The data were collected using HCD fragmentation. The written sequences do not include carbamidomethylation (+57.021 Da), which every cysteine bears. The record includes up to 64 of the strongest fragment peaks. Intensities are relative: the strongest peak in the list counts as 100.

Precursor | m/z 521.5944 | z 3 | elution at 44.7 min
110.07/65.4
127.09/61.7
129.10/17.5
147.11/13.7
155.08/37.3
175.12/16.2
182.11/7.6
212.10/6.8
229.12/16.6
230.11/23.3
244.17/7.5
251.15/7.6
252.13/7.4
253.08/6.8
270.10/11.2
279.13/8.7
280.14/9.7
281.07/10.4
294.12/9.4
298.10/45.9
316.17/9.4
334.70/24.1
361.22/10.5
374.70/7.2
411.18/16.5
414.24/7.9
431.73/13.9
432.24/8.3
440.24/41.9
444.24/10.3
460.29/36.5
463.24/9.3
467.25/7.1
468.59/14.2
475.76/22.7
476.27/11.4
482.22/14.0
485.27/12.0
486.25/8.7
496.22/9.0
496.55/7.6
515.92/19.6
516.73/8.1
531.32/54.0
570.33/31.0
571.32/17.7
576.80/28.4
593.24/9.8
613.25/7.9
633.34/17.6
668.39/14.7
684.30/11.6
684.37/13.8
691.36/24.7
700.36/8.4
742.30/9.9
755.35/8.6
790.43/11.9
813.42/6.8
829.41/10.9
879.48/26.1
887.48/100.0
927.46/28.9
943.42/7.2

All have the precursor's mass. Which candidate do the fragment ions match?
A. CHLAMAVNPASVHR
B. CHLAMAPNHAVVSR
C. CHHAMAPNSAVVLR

Answer: B
Series b and y, matched ions: 11 for A, 17 for B and 3 for C.

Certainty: confident
Ion assignments: 110.07 (immonium H); 175.12 (y1); 212.10 (int PN); 251.15 (int HL); 270.10 (a2); 298.10 (b2); 316.17 (int LAM); 334.70 (y6(2+)); 361.22 (y3); 411.18 (b3); 431.73 (y8-NH3(2+)); 440.24 (y8(2+)); 460.29 (y4); 467.25 (y9-NH3(2+)); 475.76 (y9(2+)); 482.22 (b4); 515.92 (precursor-NH3(3+)); 516.73 (b9(2+)); 531.32 (y5); 576.80 (y11(2+)); 613.25 (b5); 633.34 (y12(2+)); 668.39 (y6); 684.30 (b6); 879.48 (y8)